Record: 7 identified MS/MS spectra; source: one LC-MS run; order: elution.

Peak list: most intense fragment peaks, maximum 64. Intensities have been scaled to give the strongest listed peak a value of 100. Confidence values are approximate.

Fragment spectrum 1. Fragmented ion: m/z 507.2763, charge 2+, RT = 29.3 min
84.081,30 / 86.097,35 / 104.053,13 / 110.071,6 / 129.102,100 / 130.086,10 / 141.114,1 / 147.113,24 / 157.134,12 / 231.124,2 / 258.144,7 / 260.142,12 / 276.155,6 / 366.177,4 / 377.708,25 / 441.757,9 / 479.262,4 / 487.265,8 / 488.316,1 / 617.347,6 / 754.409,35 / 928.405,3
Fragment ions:
y1 147.113
y2 276.155
y5 617.347
y6 754.409
y6++ 377.708
y7++ 441.757
b2 260.142
y1-H2O 129.102
y1-NH3 130.086
y2-H2O 258.144
int. HEV 366.177
int. HEVI 479.262
imm K-NH3 84.081
imm L/I 86.097
imm M 104.053
imm H 110.071
What it could be:
  MKHEVIEK	firm

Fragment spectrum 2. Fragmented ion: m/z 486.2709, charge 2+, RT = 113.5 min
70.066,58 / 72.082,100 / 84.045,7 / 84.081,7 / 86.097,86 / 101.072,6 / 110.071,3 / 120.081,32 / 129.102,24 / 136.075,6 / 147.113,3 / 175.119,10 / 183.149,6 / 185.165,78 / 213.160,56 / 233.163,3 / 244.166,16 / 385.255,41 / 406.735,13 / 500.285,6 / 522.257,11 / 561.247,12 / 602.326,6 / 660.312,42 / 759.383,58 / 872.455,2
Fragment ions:
y1 175.119
y3 385.255
y4 500.285
y5 660.312
y6 759.383
y7 872.455
b2 213.160
a2 185.165
imm P 70.066
imm V 72.082
imm L/I 86.097
What it could be:
  VLVC[Carbamidomethyl]DPLR	firm

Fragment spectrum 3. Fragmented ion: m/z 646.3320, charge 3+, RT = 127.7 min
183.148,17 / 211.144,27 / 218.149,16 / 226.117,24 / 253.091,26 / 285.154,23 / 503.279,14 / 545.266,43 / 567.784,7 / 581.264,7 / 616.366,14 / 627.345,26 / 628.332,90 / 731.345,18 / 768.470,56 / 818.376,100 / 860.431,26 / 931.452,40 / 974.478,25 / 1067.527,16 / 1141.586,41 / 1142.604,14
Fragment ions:
y5 545.266
y6 731.345
y7 818.376
y8 931.452
y10 1141.586
b2 253.091
b5 581.264
int. PL-CO 183.148
int. PL 211.144
What it could be:
  HDNTLSKPLISWGPSER	good

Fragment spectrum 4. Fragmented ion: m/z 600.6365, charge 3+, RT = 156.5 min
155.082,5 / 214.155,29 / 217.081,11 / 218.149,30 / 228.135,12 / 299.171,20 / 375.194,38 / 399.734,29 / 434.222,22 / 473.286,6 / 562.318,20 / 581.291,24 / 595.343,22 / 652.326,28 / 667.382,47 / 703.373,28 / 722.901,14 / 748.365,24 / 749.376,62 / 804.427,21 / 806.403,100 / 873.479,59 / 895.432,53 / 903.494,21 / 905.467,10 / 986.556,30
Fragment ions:
y2 218.149
y4 434.222
y5 581.291
y6 652.326
y7 749.376
y7++ 375.194
y8 806.403
y9 905.467
b2 217.081
b8 748.365
b9 895.432
int. GP 155.082
What it could be:
  TDAGKGFAFVGPAFTDAK	firm

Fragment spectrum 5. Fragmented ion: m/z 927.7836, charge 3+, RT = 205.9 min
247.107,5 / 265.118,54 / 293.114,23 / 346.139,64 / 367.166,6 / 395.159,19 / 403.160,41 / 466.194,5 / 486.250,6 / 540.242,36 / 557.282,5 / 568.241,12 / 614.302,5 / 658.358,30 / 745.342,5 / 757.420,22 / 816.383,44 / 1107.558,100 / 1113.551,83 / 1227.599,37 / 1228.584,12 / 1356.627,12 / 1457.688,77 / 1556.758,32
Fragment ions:
y4 486.250
y5 614.302
y6 745.342
y7 816.383
y10 1113.551
y10++ 557.282
y11 1227.599
y13 1457.688
y14 1556.758
y21++ 1107.558
b2 293.114
b5 568.241
b3-H2O 346.139
b4-H2O 403.160
a2 265.118
a5 540.242
What it could be:
  EYAGFPVGGSFLVTENPTVAMQHMAK	good

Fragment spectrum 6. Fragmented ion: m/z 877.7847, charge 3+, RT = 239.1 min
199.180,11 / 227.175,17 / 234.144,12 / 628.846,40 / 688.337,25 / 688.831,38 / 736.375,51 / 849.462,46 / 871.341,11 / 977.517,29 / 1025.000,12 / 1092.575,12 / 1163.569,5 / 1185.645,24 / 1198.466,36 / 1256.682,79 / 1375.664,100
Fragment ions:
y5 736.375
y6 849.462
y7 977.517
y9 1163.569
y11 1375.664
y11++ 688.337
b10 1185.645
b11 1256.682
b11++ 628.846
int. II-CO 199.180
int. II 227.175
What it could be:
  KSDTLREIIEAPDADQLFDWLR	good

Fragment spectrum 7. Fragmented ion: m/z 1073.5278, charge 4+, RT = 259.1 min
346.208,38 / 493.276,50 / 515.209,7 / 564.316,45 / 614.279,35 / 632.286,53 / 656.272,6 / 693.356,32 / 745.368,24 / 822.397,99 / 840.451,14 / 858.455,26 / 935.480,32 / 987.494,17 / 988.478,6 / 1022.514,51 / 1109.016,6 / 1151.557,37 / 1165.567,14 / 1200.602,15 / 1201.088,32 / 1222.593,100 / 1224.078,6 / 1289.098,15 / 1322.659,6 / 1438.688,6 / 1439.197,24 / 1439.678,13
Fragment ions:
y3 346.208
y4 493.276
y5 564.316
y6 693.356
y7 822.397
y8 935.480
y9 1022.514
y10 1151.557
y11 1222.593
y25++ 1438.688
b7 632.286
b8 745.368
b9 858.455
b10 987.494
b12 1200.602
b6-H2O 515.209
b7-H2O 614.279
b9-H2O 840.451
What it could be:
  TDGTSAVLLEVNSQTDFLALQDDFKNFVAESLEEAFAQK	good

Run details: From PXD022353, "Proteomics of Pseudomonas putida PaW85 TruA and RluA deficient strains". The biological source of the sample is Pseudomonas putida KT2440. The sample: strain: PaW85 (KT2440 isogenic); material: whole cells; genotype: truA deletion; medium: M9 glucose + casamino acids; time: mid-log phase. The proteins underwent trypsin digestion. The spectra were recorded on LTQ Orbitrap XL.